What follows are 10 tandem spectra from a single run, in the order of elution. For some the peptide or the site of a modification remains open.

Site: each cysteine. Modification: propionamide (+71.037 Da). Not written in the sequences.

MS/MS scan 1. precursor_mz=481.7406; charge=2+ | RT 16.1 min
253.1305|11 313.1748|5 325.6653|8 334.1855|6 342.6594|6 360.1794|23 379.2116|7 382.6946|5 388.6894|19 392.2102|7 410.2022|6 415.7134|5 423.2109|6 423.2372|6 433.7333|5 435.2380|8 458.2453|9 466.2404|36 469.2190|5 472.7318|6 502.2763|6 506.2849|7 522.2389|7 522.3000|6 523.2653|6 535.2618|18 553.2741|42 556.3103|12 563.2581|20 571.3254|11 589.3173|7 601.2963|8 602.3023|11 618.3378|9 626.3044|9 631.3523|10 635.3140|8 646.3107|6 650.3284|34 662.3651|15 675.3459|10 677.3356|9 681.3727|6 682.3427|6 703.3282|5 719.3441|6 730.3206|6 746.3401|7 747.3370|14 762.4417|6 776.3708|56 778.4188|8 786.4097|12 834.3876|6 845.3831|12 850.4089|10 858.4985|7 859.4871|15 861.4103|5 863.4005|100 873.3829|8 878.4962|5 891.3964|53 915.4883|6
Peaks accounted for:
379.2116	y3 +GFR
466.2404	y4 +S
553.2741	y5 +S
650.3284	y6 +P
325.6653	y6++
719.3441	y7 +S(-18.01)
360.1794	y7++
776.3708	y8 +G
388.6894	y8++
863.4005	y9 +S
410.2022	b5
535.2618	y5-H2O
845.3831	y9-H2O
472.7318	parent-H2O++
Rank 1: VSGS(-18.01)PSSGFR - 0.90
Theoretical neutral mass: 961.4617 Da
Taxon: Homo sapiens

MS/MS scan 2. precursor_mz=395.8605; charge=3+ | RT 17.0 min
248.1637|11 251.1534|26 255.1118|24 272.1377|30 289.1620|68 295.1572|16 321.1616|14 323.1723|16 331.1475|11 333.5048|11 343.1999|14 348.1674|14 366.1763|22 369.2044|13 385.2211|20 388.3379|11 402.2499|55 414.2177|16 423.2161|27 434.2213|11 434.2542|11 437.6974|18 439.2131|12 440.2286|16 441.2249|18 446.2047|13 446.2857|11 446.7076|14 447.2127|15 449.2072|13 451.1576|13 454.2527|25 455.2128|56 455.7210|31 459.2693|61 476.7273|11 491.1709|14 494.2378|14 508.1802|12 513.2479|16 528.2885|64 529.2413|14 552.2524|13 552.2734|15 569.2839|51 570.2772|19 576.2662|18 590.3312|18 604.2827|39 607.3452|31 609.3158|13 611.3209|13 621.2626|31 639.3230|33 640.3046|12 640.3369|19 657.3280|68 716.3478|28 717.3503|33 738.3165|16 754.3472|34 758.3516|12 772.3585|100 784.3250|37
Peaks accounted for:
289.1620	y2 +NR
402.2499	y3 +L
459.2693	y4 +G
528.2885	y5 +S(-18.01)
657.3280	y6 +E
772.3585	y7 +D
455.2128	y8++ +H
414.2177	b3 +YLH
529.2413	b4 +D
784.3250	b7 +ES(-18.01)G
449.2072	b8++ +L
272.1377	y2-NH3
385.2211	y3-NH3
639.3230	y6-H2O
640.3046	y6-NH3
754.3472	y7-H2O
446.2047	y8-H2O++
366.1763	int(LHD)
451.1576	int(HDES(-18.01))
446.7076	y8-H2O++ isotope
447.2127	y8-H2O++ 2nd isotope
Rank 1: YLHDES(-18.01)GLNR - 0.90
Theoretical neutral mass: 1184.5574 Da
Taxon: Homo sapiens

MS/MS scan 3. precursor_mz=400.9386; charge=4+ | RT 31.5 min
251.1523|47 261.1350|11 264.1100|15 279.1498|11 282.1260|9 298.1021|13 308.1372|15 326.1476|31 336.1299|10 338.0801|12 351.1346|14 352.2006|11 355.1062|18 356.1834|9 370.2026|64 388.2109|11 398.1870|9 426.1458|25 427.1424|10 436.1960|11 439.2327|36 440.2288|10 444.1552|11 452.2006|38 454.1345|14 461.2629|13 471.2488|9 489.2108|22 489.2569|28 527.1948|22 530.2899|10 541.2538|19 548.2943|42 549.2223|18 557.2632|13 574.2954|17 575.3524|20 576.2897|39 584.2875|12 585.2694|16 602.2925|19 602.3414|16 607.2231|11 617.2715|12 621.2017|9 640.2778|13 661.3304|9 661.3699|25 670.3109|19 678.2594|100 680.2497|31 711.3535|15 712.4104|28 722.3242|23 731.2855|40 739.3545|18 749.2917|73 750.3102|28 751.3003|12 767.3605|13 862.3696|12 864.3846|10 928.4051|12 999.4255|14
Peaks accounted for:
452.2006	y3 +CMK
549.2223	y4 +D(-18.01)
678.2594	y5 +E
749.2917	y6 +A
862.3696	y7 +L
999.4255	y8 +H
489.2108	b4
602.2925	b5 +L
739.3545	b6 +H
731.2855	y6-H2O
584.2875	b5-H2O
574.2954	a5
711.3535	a6
298.1021	int(AED(-18.01))
308.1372	int(STH-H2O)
326.1476	int(STH)
352.2006	int(THL)
388.2109	int(HLH)
439.2327	int(STHL)
489.2569	int(THLH)
Rank 1: YSTHLHLAED(-18.01)CMK - 0.80; YSTHLHLAE(-18.01)DCMK - 0.10
Taxon: Homo sapiens

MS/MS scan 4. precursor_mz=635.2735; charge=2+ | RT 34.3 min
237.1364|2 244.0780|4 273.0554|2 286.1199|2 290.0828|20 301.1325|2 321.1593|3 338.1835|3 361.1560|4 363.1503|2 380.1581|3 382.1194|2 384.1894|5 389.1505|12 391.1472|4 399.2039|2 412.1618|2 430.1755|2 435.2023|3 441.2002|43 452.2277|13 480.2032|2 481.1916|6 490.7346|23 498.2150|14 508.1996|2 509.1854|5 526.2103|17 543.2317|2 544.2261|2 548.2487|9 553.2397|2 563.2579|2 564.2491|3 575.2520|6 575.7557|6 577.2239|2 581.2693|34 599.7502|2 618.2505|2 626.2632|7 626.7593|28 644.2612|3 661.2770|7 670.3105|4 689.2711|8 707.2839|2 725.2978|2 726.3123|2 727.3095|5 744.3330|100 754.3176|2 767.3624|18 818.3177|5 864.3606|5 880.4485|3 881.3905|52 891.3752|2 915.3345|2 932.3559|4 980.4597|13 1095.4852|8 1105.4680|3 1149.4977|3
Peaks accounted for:
338.1835	y2 +YR
452.2277	y3 +N
581.2693	y4 +E
744.3330	y5 +Y
881.3905	y6 +H
441.2002	y6++
980.4597	y7 +V
490.7346	y7++
1095.4852	y8 +D
548.2487	y8++
290.0828	b2 +CD
389.1505	b3 +V
526.2103	b4 +H
689.2711	b5 +Y
818.3177	b6 +E
932.3559	b7 +N
321.1593	y2-NH3
435.2023	y3-NH3
563.2579	y4-H2O
564.2491	y4-NH3
727.3095	y5-NH3
864.3606	y6-NH3
508.1996	b4-H2O
915.3345	b7-NH3
361.1560	a3
498.2150	a4
661.2770	a5
626.2632	parent-H2O++
626.7593	parent-NH3++
237.1364	int(VH)
301.1325	int(HY)
412.1618	int(HYE-H2O)
430.1755	int(HYE)
Rank 1: CDVHYENYR - 0.99
Theoretical neutral mass: 1268.5244 Da
Taxon: Homo sapiens
Specificity: one end was not made by the enzyme

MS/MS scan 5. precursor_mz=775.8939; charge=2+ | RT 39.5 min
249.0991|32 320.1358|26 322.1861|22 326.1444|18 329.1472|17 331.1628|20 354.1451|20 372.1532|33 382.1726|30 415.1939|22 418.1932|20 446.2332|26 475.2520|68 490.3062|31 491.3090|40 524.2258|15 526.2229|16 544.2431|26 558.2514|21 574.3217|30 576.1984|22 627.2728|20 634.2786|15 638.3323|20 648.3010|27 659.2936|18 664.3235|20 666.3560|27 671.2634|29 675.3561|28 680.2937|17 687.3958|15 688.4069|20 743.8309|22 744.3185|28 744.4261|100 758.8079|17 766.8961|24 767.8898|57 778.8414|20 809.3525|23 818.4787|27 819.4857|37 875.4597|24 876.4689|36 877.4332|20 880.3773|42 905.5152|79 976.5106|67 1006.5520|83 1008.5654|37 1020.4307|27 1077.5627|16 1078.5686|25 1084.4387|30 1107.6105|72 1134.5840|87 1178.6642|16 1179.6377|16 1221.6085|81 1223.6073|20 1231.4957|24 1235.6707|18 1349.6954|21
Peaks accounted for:
490.3062	y4
818.4787	y7 +TQV
905.5152	y8 +S
1006.5520	y9 +T
1107.6105	y10 +T
1178.6642	y11 +A
1235.6707	y12 +G
1349.6954	y14 +GG
675.3561	y14++
372.1532	b5
544.2431	b7 +AT
638.3323	y13-NH3++
666.3560	y14-H2O++
354.1451	b5-H2O
526.2229	b7-H2O
627.2728	b8-H2O
766.8961	parent-NH3++
331.1628	int(GATT)
418.1932	int(TSTQ)
819.4857	y7 isotope
Rank 1: AEGGGATTSTQVMVIK picked at isotope +1 - 0.50

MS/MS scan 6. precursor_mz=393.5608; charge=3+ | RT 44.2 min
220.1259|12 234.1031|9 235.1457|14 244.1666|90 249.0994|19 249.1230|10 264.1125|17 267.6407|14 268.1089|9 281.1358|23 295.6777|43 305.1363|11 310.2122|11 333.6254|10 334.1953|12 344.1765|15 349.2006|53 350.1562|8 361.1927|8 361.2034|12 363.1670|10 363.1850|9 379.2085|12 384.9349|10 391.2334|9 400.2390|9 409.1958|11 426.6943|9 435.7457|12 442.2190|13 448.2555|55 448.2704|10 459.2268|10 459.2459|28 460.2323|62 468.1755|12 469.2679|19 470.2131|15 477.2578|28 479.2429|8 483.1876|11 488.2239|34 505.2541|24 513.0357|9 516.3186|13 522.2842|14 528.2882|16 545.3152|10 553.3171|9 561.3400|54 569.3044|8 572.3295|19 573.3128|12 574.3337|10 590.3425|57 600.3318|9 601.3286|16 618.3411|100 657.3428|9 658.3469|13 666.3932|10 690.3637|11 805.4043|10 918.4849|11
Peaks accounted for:
244.1666	y2 +PK
391.2334	y3 +F
448.2555	y4 +G
561.3400	y5 +L
469.2679	y9++
379.2085	b3 +LQH
505.2541	b5 +GS(-18.01)
618.3411	b6 +I
361.2034	b3-H2O
488.2239	b5-NH3
600.3318	b6-H2O
918.4849	b9-NH3
477.2578	a5
590.3425	a6
Rank 1: LQHGS(-18.01)ILGFPK - 0.85
Theoretical neutral mass: 1177.6608 Da

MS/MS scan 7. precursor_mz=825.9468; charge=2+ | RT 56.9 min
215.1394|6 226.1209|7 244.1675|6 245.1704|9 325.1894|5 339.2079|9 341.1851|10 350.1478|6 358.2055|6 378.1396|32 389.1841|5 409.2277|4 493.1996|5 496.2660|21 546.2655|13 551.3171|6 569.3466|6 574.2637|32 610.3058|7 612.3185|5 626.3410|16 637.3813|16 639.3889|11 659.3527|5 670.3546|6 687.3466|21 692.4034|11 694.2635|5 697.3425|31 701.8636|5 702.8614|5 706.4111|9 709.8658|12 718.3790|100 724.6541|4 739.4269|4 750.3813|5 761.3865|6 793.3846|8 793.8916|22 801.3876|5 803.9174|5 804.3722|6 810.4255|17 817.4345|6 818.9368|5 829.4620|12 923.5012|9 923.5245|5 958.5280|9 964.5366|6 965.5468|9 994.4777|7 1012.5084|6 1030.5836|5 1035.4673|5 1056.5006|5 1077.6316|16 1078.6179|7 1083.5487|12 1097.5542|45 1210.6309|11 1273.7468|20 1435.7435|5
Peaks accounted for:
496.2660	y4
610.3058	y5 +N
697.3425	y6 +S
810.4255	y7 +L
923.5012	y8 +L
1097.5542	y9 +C
1210.6309	y10 +I
1435.7435	y12 +PQ
718.3790	y12++
215.1394	b2 +TL
793.3846	y7-NH3
709.8658	y12-NH3++
Rank 1: TLPQICLLSNPHSR picked at isotope +1 - 0.99
Theoretical neutral mass: 1648.8719 Da
Taxon: Homo sapiens

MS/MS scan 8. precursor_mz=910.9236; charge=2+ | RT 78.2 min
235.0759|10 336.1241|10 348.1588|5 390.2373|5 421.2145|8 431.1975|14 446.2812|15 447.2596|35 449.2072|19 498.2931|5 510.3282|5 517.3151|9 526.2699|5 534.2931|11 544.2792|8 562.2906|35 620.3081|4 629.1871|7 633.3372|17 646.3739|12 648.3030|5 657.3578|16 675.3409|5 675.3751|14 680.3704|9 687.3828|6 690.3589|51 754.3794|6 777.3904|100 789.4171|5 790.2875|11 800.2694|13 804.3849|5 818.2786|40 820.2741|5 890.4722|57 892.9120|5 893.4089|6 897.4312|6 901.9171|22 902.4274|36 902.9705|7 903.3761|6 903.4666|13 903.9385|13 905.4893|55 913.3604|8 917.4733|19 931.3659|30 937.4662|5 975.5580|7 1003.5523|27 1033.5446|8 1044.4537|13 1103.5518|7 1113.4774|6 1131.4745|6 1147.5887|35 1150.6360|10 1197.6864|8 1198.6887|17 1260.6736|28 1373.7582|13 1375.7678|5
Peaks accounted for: nothing assigned
Rank 1: unidentified

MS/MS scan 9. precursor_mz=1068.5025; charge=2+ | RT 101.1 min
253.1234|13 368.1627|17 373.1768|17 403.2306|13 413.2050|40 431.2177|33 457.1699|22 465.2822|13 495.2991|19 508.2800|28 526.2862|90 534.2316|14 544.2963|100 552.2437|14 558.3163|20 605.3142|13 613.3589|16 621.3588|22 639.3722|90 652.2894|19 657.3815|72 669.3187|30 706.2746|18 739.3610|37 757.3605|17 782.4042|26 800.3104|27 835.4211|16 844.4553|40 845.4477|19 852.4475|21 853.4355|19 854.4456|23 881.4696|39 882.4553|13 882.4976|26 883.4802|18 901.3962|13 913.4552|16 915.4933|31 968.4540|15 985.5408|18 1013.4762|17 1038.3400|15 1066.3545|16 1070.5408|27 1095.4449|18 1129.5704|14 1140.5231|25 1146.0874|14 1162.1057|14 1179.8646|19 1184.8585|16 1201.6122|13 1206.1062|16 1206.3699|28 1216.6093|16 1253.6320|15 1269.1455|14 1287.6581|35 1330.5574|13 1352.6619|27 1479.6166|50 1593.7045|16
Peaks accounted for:
368.1627	y3 +FAM
1479.6166	y14
431.2177	b4
544.2963	b5 +I
657.3815	b6 +L
882.4976	b9 +PGA
413.2050	b4-H2O
526.2862	b5-H2O
639.3722	b6-H2O
Rank 1: ETVTILPGASFFSSDESFAM - 0.90
Theoretical neutral mass: 2134.9769 Da
Taxon: Homo sapiens
Specificity: one end was not made by the enzyme

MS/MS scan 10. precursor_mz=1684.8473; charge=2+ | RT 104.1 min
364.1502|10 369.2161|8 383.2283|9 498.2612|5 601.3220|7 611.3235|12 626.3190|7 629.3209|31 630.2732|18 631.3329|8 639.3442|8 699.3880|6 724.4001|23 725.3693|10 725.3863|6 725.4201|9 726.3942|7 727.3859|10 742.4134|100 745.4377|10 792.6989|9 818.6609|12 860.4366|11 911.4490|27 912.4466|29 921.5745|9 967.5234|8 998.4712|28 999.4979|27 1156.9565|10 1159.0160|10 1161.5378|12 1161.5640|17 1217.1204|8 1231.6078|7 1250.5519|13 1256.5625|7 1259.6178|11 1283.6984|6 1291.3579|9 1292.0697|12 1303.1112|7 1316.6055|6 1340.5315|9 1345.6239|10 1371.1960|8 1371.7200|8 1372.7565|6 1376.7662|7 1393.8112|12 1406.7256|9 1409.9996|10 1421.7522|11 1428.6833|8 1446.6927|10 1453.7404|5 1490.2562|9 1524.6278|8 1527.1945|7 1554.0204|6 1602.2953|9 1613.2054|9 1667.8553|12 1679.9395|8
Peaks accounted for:
630.2732	y5
911.4490	y8 +PAL
998.4712	y9 +S
1161.5378	y10 +Y
629.3209	b7
742.4134	b8 +I
967.5234	b10 +PQ
1393.8112	b14
611.3235	b7-H2O
724.4001	b8-H2O
725.3863	b8-NH3
1376.7662	b14-NH3
364.1502	int(TDF)
383.2283	int(PALT)
912.4466	y8 isotope
Rank 1: NVTASGVIPQISLIMGPCAGGAVYSPALTDFTF - 0.90
Theoretical neutral mass: 3367.6832 Da
Taxon: Homo sapiens
Specificity: one end was not made by the enzyme

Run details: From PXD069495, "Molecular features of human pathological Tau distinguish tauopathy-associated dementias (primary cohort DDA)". Sampled organism(s): Homo sapiens. Sample conditions: material: cerebral cortex; clinical group: chronic traumatic encephalopathy; extract: sarkosyl-insoluble fraction. Protease: trypsin. Instrument for these spectra: timsTOF Pro.